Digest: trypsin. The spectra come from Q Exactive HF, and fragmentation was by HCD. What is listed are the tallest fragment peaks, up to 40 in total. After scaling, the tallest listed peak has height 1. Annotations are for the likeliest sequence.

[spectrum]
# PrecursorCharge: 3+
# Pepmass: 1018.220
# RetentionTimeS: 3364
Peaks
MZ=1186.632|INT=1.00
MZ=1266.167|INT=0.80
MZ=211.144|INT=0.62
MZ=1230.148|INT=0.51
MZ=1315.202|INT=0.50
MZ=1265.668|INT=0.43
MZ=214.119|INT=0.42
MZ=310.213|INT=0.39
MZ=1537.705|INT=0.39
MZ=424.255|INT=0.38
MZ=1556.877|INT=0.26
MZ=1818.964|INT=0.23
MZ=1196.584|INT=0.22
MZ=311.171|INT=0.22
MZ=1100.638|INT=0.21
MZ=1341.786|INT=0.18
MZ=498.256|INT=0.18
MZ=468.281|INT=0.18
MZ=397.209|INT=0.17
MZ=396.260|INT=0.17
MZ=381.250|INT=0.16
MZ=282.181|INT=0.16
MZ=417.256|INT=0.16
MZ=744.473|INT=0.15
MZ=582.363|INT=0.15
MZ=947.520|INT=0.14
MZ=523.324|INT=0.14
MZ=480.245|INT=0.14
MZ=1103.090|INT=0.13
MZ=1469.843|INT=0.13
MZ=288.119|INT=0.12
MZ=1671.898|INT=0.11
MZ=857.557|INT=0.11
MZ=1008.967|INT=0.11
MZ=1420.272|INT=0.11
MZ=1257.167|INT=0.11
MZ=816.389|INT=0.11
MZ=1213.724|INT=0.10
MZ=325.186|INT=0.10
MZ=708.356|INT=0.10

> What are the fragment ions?
211.144 internal PI, 214.119 b2, 310.213 internal PIV, 311.171 b3, 325.186 internal NPI, 381.250 internal PIVA, 396.260 a4, 417.256 y3, 424.255 b4, 468.281 internal PIVAS, 523.324 b5, 744.473 y6, 857.557 y7, 1100.638 y9, 1186.632 y23^2, 1213.724 y10, 1230.148 y24^2, 1265.668 y25^2, 1266.167 y25^2 isotope, 1315.202 y26^2, 1341.786 y12, 1420.272 y28^2, 1469.843 y14, 1556.877 y15, 1671.898 y16, 1818.964 y17

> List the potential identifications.
1) VNPIVASPAGTQVFDSGAGAINEITLINKR, probability 0.99

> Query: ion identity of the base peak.
Identity of m/z 1186.632: y23^2 - the last 23 residues (PAGTQVFDSGAGAINEITLINKR), charge 2+.

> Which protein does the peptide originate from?
General secretion pathway protein D (gspD, P74189), residues 657 to 686.

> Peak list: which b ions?
b2, b3, b4 and b5.

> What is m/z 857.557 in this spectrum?
m/z: 857.557 | Ion: y7 | Description: the last 7 residues (ITLINKR), charge 1+